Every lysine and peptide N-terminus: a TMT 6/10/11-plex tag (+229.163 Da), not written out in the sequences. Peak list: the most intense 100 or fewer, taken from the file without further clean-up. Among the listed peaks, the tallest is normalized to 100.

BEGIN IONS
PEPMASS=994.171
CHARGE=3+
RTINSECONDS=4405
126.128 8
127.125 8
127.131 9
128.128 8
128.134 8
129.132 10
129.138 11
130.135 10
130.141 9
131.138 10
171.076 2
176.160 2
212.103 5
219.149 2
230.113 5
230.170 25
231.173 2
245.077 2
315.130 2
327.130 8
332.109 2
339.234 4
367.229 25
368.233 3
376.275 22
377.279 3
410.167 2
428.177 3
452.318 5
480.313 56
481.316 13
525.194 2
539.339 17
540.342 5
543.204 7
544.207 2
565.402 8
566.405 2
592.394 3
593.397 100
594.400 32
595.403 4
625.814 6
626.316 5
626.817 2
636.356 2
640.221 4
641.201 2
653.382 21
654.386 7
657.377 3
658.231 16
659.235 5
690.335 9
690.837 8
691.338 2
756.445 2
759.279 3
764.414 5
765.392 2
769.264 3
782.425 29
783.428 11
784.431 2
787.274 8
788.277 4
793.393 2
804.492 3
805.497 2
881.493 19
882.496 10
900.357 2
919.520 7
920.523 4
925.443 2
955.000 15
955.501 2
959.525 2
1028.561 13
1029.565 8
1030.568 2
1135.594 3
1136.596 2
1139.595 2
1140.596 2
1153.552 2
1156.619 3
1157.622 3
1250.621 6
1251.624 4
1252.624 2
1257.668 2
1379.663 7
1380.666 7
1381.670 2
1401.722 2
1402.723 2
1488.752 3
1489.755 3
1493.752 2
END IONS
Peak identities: 376.275 y1 +K | 539.339 y2 +Y | 653.382 y3 +N | 782.425 y4 +E | 881.493 y5 +V | 1028.561 y6 +F | 1156.619 y7 +Q | 1257.668 y8 +T | 1401.722 y10 +GS | 1488.752 y11 +S | 367.229 b1 +H | 480.313 b2 +L | 593.397 b3 +I | 804.492 b5 +PN | 919.520 b6 +D | 1135.594 b8 +TD | 1250.621 b9 +D | 625.814 b9^2+ | 1379.663 b10 +E | 690.335 b10^2+ | 636.356 y3-NH3 | 764.414 y4-H2O | 765.392 y4-NH3 | 1139.595 y7-NH3 | 339.234 a1 | 452.318 a2 | 565.402 a3 | 212.103 int(PN) | 230.113 int(TQ) | 245.077 int(DE) | 327.130 int(PND) | 332.109 int(DTD) | 428.177 int(PNDT) | 543.204 int(PNDTD) | 658.231 int(PNDTDD) | 230.170 tag ion | 126.128 tag reporter | 127.125 tag reporter | 127.131 tag reporter | 128.128 tag reporter | 128.134 tag reporter | 129.132 tag reporter | 129.138 tag reporter | 130.135 tag reporter | 130.141 tag reporter | 131.138 tag reporter | 231.173 tag ion M+1 | 368.233 b1 M+1 | 377.279 y1 M+1 | 481.316 b2 M+1 | 540.342 y2 M+1 | 544.207 int(PNDTD) M+1 | 566.405 a3 M+1 | 594.400 b3 M+1 | 595.403 b3 M+2 | 626.316 b9^2+ M+1 | 626.817 b9^2+ M+2 | 654.386 y3 M+1 | 659.235 int(PNDTDD) M+1 | 690.837 b10^2+ M+1 | 691.338 b10^2+ M+2 | 783.428 y4 M+1 | 784.431 y4 M+2 | 805.497 b5 M+1 | 882.496 y5 M+1 | 920.523 b6 M+1 | 1029.565 y6 M+1 | 1030.568 y6 M+2 | 1136.596 b8 M+1 | 1140.596 y7-NH3 M+1 | 1157.622 y7 M+1 | 1251.624 b9 M+1 | 1252.624 b9 M+2 | 1380.666 b10 M+1 | 1381.670 b10 M+2 | 1402.723 y10 M+1 | 1489.755 y11 M+1
Proposed peptide: HLIPNDTDDEISGSTQFVENYK, probability 99%
PTMs: only the fixed ones
Molecular formula: C125[13C]8H204N30[15N]2O45
Calculated mass: 2979.4867 Da
Backbone bonds with an ion: 18 of 21
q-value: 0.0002
Precursor neutral mass: 2979.491 Da
Order taken from the database: P4-N5, T7-D8, G13-S14

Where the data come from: Taxon: Drosophila melanogaster. Sample details: run type: fraction series; strain: w1118; material: thorax (skeletal muscle), male; mixed conditions: age 1 week and 8 weeks; fraction: 11. Digest: trypsin. Measured on Orbitrap Fusion (HCD).